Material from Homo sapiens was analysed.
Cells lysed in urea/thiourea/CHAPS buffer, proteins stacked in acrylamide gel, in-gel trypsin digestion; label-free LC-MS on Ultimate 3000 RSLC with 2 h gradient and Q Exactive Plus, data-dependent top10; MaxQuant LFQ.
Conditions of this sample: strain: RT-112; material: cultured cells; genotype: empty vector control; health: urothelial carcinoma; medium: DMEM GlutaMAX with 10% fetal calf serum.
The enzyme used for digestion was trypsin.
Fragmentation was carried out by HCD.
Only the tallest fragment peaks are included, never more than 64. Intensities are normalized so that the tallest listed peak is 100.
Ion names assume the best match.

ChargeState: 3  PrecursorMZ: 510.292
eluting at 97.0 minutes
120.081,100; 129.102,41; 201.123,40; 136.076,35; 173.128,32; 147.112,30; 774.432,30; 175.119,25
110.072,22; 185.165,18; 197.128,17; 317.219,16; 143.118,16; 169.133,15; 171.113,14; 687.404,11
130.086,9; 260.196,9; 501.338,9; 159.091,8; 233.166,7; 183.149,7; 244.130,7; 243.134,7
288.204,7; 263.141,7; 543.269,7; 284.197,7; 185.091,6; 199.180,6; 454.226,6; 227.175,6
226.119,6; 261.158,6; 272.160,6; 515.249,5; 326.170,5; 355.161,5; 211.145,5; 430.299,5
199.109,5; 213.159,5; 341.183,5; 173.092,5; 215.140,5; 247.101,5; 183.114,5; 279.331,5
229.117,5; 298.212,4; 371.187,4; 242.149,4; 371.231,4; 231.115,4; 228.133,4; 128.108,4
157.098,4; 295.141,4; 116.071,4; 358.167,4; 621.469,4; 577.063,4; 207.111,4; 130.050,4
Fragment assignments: 147.11 y1 +K; 260.20 y2 +I; 317.22 y3 +G; 430.30 y4 +L; 501.34 y5 +A; 687.40 y7 +GE; 774.43 y8 +S; 543.27 b6; 129.10 y1-H2O; 130.09 y1-NH3; 355.16 b4-H2O; 454.23 b5-H2O; 244.13 a3
Plausible peptides:
#1 DGVTVAVISGEALGIK, 99%
Mods: none
Formula: C67H117N17O23
Explained intensity: 25%
Cleavages seen: 8 of 15
Residues the ladder does not order: D1-A6, V7-I8, G10-E11